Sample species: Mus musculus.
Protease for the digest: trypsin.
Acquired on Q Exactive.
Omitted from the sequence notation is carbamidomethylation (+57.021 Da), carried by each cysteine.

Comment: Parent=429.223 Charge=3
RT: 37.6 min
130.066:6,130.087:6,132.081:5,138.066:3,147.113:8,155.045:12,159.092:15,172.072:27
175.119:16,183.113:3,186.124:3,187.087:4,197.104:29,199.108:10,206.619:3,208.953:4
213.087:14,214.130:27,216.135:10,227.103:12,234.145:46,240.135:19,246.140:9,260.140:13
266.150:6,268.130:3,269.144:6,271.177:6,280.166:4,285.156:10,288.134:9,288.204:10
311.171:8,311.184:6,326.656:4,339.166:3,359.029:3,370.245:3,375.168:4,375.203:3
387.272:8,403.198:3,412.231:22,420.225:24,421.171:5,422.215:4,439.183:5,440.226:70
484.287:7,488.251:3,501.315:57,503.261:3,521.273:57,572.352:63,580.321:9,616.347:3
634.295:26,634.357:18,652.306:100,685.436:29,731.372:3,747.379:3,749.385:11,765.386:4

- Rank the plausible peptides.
  GRPEPDITWSK (99%)

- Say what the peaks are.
  147.113 is y1, 234.145 is y2, 420.225 is y3, 521.273 is y4, 634.357 is y5, 749.385 is y6, 214.130 is b2, 311.184 is b3, 440.226 is b4, 269.144 is b5++, 652.306 is b6, 326.656 is b6++, 765.386 is b7, 130.087 is y1-NH3, 216.135 is y2-H2O, 403.198 is y3-NH3, 503.261 is y4-H2O, 616.347 is y5-H2O, 731.372 is y6-H2O, 197.104 is b2-NH3, 422.215 is b4-H2O, 260.140 is b5-H2O++, 634.295 is b6-H2O, 747.379 is b7-H2O, 412.231 is a4, 199.108 is int(PE-CO), 213.087 is int(PD), 227.103 is int(PE), 288.134 is int(TW), 375.168 is int(TWS), 439.183 is int(PEPD), 488.251 is int(ITWS), 159.092 is imm W
Another precursor seems to contribute: GNLANVIR/2 at m/z 428.75, with 172.072 is b2, 175.119 is y1, 285.156 is b3, 288.204 is y2, 387.272 is y3, 501.315 is y4, 572.352 is y5, 685.436 is y6